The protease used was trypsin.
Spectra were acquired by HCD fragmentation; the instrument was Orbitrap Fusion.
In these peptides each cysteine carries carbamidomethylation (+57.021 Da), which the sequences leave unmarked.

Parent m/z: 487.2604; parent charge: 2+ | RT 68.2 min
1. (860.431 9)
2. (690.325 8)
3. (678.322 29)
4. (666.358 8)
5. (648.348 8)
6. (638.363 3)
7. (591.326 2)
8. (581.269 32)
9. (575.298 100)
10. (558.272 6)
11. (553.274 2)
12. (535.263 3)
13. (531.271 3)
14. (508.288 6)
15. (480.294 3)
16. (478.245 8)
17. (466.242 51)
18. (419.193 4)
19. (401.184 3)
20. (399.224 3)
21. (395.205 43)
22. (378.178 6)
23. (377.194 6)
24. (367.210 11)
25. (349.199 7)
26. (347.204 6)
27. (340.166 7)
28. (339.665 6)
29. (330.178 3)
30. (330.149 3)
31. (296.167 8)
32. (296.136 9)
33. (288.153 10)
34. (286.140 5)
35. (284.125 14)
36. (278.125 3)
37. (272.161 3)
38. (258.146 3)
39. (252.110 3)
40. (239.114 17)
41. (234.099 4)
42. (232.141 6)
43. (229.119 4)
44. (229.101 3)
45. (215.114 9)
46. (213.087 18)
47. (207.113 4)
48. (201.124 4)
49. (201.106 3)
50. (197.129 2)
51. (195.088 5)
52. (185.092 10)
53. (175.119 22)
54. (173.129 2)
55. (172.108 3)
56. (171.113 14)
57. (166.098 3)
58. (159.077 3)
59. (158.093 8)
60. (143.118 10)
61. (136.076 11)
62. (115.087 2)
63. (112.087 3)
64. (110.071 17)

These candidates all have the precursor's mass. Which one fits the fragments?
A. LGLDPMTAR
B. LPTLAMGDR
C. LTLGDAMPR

Which one? A, LGLDPMTAR. Count of matched b and y ions: 9 for A, 2 for B and 2 for C.

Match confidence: 99%
Peaks accounted for:
575.30: y5
175.12: y1
171.11: b2
143.12: a2
288.15: y5^2
860.43: y8
478.25: y4
158.09: y1-17
690.33: y6
558.27: y5-17
347.20: y3
286.14: internal GLD
330.18: y3-17
112.09: imm R-17
330.15: internal PMT
401.18: internal PMTA
399.22: b4